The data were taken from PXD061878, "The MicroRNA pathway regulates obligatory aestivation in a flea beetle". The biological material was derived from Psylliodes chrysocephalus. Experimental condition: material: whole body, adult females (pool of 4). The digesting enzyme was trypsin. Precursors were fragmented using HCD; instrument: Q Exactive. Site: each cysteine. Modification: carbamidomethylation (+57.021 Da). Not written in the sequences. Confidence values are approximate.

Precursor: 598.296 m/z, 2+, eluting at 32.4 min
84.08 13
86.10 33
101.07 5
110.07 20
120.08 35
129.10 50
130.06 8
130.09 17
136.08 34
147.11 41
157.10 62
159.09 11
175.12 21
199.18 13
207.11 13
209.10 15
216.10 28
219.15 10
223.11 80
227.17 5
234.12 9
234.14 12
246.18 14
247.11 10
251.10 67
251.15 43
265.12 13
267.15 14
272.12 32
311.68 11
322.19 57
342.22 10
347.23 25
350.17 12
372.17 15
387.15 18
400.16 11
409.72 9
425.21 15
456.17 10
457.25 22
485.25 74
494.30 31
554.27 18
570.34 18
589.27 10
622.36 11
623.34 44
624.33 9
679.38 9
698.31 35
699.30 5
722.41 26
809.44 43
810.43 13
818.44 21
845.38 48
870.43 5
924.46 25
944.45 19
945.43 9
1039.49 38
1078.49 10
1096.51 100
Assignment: VGDDSVEFTVK (prob. 0.99)
Mods: none; Chemical formula: C52H82N12O20; Intensity explained: 40%; Backbone bonds with an ion: 10 of 10; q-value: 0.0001; Protein: Alanine--tRNA ligase (PSYICH_LOCUS14923, A0A9P0DFT0); Location: 554-564; Taxon: Psylliodes chrysocephalus; Observed mass: 1194.577 Da
Fragment annotation: {"84.08": "Imm-K-NH3", "120.08": "Imm-F", "129.10": "a2", "130.09": "y1-NH3", "147.11": "y1", "157.10": "b2", "246.18": "y2", "272.12": "b3", "347.23": "y3", "387.15": "b4", "456.17": "b5-H2O", "494.30": "y4", "623.34": "y5", "722.41": "y6", "809.44": "y7", "924.46": "y8", "1039.49": "y9", "1096.51": "y10"}